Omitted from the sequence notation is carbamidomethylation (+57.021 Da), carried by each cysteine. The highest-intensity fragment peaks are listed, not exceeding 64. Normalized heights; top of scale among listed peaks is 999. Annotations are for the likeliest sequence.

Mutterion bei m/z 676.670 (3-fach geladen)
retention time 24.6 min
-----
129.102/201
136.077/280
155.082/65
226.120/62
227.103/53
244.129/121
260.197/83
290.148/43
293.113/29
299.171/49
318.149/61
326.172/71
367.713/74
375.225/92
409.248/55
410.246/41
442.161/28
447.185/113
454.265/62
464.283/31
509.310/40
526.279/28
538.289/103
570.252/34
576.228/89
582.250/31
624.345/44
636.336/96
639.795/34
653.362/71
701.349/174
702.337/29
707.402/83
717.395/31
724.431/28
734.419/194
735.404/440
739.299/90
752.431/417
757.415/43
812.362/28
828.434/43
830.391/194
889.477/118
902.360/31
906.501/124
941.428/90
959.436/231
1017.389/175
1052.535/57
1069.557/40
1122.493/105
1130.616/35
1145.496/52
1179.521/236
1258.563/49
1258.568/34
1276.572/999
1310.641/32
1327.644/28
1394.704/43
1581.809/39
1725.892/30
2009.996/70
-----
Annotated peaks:
imm Y 136.077
int. PG 155.082
int. PE 227.103
int. DK 244.129
y2 260.197
int. YE 293.113
b3 299.171
int. PEV 326.172
b7-18^2 367.713
y3 375.225
int. YYD 442.161
int. PGYE 447.185
int. KPEV 454.265
b10-18^2 526.279
y4 538.289
int. YYDK 570.252
int. PGYEE 576.228
b6-17 636.336
b6 653.362
y5 701.349
a7 724.431
b7-18 734.419
b7-17 735.404
b7 752.431
y6 830.391
b9-17 889.477
b9 906.501
y7-18 941.428
y7 959.436
b10-17 1052.535
b10 1069.557
y8 1122.493
y9 1179.521
y10-18 1258.563
y10 1276.572
b12 1327.644
Top hit: QGLKPEVPGYEEYYDKL
Estimated confidence: confident
Other candidates: -
PTMs: none
Formula: C94H138N20O30
Monoisotopic mass: 2026.9888 Da
Share of listed intensity explained: 77%
Cleavages seen: 11 of 16
Order not shown by the fragments: Q1-L3, K4-E6, K16-L17

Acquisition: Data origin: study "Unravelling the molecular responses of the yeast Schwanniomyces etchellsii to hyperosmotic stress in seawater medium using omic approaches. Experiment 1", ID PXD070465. Digestion was done with trypsin. Spectrometer: TripleTOF 6600+.